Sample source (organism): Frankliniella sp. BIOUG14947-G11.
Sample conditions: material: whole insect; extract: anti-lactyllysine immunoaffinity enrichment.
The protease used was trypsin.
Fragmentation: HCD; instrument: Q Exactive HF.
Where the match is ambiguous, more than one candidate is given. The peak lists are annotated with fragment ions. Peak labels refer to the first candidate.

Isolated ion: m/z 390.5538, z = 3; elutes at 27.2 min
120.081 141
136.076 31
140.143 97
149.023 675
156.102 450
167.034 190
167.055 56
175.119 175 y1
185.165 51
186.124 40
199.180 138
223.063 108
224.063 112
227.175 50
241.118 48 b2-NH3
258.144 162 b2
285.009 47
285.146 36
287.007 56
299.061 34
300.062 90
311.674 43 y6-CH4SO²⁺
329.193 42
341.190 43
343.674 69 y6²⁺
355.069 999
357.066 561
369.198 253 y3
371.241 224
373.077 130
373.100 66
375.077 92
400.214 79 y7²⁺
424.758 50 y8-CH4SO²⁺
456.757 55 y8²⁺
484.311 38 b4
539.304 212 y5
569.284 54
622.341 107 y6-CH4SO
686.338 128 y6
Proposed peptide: GK(+72.02)LIM(+15.99)GIGHR
Est. probability: 0.90
PTMs: lactylation on K2 and oxidation on M5 | Formula: C50H88N16O14S | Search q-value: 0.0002 | Stretches of unproven order: G1-K2, G6-I7, G8-H9